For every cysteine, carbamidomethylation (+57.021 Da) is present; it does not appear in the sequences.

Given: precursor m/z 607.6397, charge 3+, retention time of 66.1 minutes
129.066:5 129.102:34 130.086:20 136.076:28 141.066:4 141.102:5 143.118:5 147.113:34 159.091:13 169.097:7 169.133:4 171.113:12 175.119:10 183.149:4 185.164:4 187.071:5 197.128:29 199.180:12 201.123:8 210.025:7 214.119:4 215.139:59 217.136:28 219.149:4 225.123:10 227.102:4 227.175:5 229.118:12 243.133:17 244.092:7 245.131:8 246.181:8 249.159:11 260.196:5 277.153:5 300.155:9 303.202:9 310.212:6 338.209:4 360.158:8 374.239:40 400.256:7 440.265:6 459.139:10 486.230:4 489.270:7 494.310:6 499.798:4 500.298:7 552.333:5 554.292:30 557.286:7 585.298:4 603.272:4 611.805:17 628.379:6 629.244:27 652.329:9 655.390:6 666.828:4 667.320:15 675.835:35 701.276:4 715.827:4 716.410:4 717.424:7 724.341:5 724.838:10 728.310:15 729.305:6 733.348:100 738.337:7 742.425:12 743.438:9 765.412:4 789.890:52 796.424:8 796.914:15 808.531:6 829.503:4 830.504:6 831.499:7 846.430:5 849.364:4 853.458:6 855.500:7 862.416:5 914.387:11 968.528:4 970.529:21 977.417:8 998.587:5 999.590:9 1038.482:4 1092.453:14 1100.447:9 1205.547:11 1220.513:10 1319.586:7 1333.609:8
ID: ELIDQDARDLYDAGVK (prob. 99%)
Modified residues: none | Elemental formula: C78H125N21O29 | Calculated monoisotopic mass: 1819.8952 Da | Mass error: +1.1 ppm | Bond coverage: 13 of 15 | Residues whose order the peaks leave open: A7-D9
Peak assignments: 129.066 -> internal-AG, 129.102 -> y1-H2O, 130.086 -> y1-NH3, 136.076 -> immonium Y, 147.113 -> y1, 187.071 -> internal-DA, 199.180 -> internal-LI-CO, 201.123 -> internal-ID-CO, 215.139 -> a2, 225.123 -> b2-H2O, 227.175 -> internal-LI, 229.118 -> internal-ID, 243.133 -> b2, 244.092 -> internal-DQ, 246.181 -> y2, 249.159 -> internal-LY-CO, 277.153 -> internal-LY, 303.202 -> y3, 338.209 -> b3-H2O, 374.239 -> y4, 489.270 -> y5, 554.292 -> y10++, 585.298 -> b10++, 611.805 -> y11++, 652.329 -> y6, 666.828 -> b11++, 667.320 -> y12-NH3++, 675.835 -> y12++, 715.827 -> b12-NH3++, 724.341 -> b12++, 724.838 -> y13-NH3++, 733.348 -> y13++, 765.412 -> y7, 789.890 -> y14++, 846.430 -> y15++, 1038.482 -> b9-H2O

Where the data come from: The sample originates from Homo sapiens. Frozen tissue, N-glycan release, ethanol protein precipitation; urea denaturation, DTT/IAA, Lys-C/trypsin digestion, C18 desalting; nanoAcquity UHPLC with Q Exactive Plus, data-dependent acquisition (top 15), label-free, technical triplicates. Experimental condition: material: lung tissue; clinical group: adjacent non-malignant lung tissue; method: nanoLC-MS/MS, Q Exactive Plus, data-dependent, label-free. Frag. method: HCD.